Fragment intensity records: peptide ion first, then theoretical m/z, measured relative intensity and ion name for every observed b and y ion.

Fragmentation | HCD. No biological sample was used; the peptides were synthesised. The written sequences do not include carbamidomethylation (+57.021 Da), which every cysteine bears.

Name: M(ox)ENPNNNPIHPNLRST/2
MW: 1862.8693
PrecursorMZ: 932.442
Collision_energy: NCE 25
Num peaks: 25
277.085 7 b2
363.199 3 y3
391.128 10 b3
476.283 2 y4
590.326 3 y5
687.378 100 y6
716.267 4 b6
737.381 33 y13 2+
794.403 24 y14 2+
824.437 33 y7
829.397 6 b14 2+
830.310 11 b7
858.924 3 y15 2+
872.913 5 b15 2+
937.521 2 y8
1034.574 31 y9
1040.447 8 b9
1148.617 8 y10
1177.505 40 b10
1262.660 4 y11
1274.558 1 b11
1376.703 2 y12
1388.601 1 b12
1473.756 10 y13
1501.685 2 b13

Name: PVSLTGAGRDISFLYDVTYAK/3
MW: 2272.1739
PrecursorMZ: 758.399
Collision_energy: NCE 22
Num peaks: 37
147.113 6 y1
197.128 50 b2
218.150 4 y2
284.160 15 b3
381.213 6 y3
397.245 9 b4
430.213 2 y7 2+
477.754 7 b10 2+
482.261 5 y4
486.755 3 y8 2+
498.292 13 b5
534.296 15 b11 2+
555.314 2 b6
560.290 3 y9 2+
577.812 11 b12 2+
581.329 6 y5
603.806 2 y10 2+
626.351 2 b7
651.346 14 b13 2+
683.372 2 b8
696.356 11 y6
707.888 25 b14 2+
789.420 7 b15 2+
824.422 7 y14 2+
846.933 7 b16 2+
859.420 30 y7
859.941 6 y15 2+
888.452 29 y16 2+
938.976 33 y17 2+
946.991 7 b18 2+
972.504 9 y8
995.518 10 y18 2+
1039.034 100 y19 2+
1067.584 3 b11
1088.568 11 y20 2+
1119.572 5 y9
1206.604 7 y10

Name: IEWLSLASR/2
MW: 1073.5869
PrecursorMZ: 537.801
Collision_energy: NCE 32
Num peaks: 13
175.119 4 y1
243.134 33 b2
262.151 4 y2
267.156 1 y5 2+
333.188 9 y3
416.737 2 y7 2+
429.213 12 b3
446.272 11 y4
533.304 72 y5
542.297 1 b4
646.388 47 y6
832.468 100 y7
961.510 21 y8

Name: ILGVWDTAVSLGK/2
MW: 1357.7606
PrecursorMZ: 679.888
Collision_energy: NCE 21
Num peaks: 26
147.113 1 y1
204.134 9 y2
227.175 54 b2
284.197 31 b3
317.218 3 y3
383.265 42 b4
404.250 14 y4
488.759 6 y9 2+
503.319 5 y5
538.293 3 y10 2+
566.803 6 y11 2+
569.345 10 b5
574.356 4 y6
623.346 16 y12 2+
675.404 9 y7
684.372 4 b6
785.419 1 b7
790.430 25 y8
856.456 2 b8
955.525 5 b9
976.510 100 y9
1042.557 1 b10
1075.578 8 y10
1132.600 76 y11
1155.641 1 b11
1245.684 4 y12

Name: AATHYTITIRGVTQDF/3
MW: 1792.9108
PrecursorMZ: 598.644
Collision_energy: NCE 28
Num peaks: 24
143.081 2 b2
166.086 96 y1
244.129 1 b3
281.113 40 y2
323.153 1 b6 2+
381.188 14 b4
409.172 2 y3
430.219 1 b8 2+
510.219 1 y4
544.251 14 b5
564.812 12 b10 2+
575.317 1 y10 2+
593.322 15 b11 2+
642.857 47 b12 2+
645.299 11 b6
693.380 48 b13 2+
757.410 44 b14 2+
758.383 11 b7
814.923 100 b15 2+
822.410 2 y7
859.431 3 b8
1036.542 1 y9
1284.706 1 b12
1385.754 2 b13

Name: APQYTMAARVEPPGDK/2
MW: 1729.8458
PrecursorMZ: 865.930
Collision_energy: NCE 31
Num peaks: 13
147.113 6 y1
169.097 6 b2
297.156 7 b3
416.214 17 y4
460.219 5 b4
513.267 100 y5
830.412 33 y15 2+
834.381 5 b8
1039.553 9 y10
1170.594 16 y11
1218.594 81 b11
1271.641 18 y12
1434.705 15 y13

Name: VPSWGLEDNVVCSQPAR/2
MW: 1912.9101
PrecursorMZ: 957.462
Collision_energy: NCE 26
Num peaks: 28
175.119 17 y1
197.128 11 b2
284.160 9 b3
343.209 54 y3
470.240 10 b4
471.267 9 y4
527.261 5 b5
558.299 19 y5
640.345 11 b6
718.330 40 y6
769.388 16 b7
815.886 23 y14 2+
817.398 43 y7
859.402 7 y15 2+
884.415 13 b8
907.928 100 y16 2+
916.467 11 y8
998.458 15 b9
1030.510 30 y9
1097.526 20 b10
1145.537 28 y10
1196.595 12 b11
1274.579 43 y11
1387.663 16 y12
1444.685 56 y13
1571.716 12 b14
1630.764 8 y14
1717.796 19 y15